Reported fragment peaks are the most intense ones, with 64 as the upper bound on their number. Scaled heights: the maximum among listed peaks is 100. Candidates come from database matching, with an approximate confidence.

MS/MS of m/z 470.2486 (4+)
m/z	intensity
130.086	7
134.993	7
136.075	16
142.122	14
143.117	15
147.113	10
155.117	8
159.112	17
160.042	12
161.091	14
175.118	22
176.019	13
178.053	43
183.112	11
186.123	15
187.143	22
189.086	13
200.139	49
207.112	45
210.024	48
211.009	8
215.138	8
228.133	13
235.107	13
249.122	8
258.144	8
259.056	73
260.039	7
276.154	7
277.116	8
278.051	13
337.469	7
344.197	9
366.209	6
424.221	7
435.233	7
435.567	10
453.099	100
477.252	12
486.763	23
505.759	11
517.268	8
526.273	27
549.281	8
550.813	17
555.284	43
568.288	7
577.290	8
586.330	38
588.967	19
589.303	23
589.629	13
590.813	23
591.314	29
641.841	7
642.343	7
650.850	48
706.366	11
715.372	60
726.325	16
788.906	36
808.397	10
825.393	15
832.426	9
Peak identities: y12++ (715.372), y11++ (650.850), y14+++ (555.284), y10++ (586.330), y13++ (788.906), y13+++ (526.273), y15+++ 13C (589.303), y8++ (486.763), y1 (175.118), a2 (187.143), y15+++ (588.967), y9++ (550.813), y12+++ (477.252), y12-H2O++ (706.366), y14++ (832.426), y5++ (344.197), b2 (215.138), y11-NH3++ (642.343), y11-H2O++ (641.841)
Putative IDs:
- ITSFEEAKGLDRINER (firm, 99%)
Mods: none
Precursor mass error: +0.5 ppm
Matched intensity: 36%
Backbone bonds with an ion: 10 of 15
Neutral mass: 1876.965 Da
Order not fixed by the main ion series: G9-D11, R12-E15

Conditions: Species listed for the study: Homo sapiens and Mus musculus. Enzymatic digestion was performed using trypsin. Run on Q Exactive.